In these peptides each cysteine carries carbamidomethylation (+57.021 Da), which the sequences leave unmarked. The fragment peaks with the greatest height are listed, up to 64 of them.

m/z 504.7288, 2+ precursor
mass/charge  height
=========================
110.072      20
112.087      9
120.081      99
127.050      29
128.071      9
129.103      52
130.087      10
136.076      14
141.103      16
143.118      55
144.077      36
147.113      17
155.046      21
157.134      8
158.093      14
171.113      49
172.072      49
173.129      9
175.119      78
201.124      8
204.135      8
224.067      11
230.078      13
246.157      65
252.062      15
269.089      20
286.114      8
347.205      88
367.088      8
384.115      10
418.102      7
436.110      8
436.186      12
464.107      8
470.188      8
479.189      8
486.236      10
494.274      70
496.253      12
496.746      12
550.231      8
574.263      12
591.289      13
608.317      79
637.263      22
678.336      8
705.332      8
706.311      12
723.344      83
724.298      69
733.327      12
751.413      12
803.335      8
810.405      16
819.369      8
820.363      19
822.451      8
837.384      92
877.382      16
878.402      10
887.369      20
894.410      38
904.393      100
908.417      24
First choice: NGNDNFTAR
Conf.: 99%
Monoisotopic mass: 1007.4421 Da
Error: +1.0 ppm
Explained intensity: 56%
Bond coverage: 8 of 8
Observed mass: 1007.443 Da
Residues whose order the peaks leave open: none
What each peak is:
y(1)	175.119
y(2)	246.157
y(3)	347.205
y(4)	494.274
y(5)	608.317
y(6)	723.344
y(7)	837.384
y(8)	894.410
b(2)	172.072
b(3)	286.114
y(1)-NH3	158.093
y(5)-NH3	591.289
y(6)-H2O	705.332
y(6)-NH3	706.311
y(7)-H2O	819.369
y(7)-NH3	820.363
y(8)-NH3	877.382
b(2)-NH3	155.046
b(3)-NH3	269.089
b(4)-NH3	384.115
a(2)	144.077
internal-ND	230.078
imm. R-NH3	112.087
imm. F	120.081

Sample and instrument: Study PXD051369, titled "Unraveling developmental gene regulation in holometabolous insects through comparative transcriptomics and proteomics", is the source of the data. Organism of origin: Bombyx mori. Experimental condition: material: whole animal; time: pupa, day 3 post-pupation; stage: pupa. The peptides come from proteins digested with trypsin. These are HCD spectra acquired on Orbitrap Exploris 480.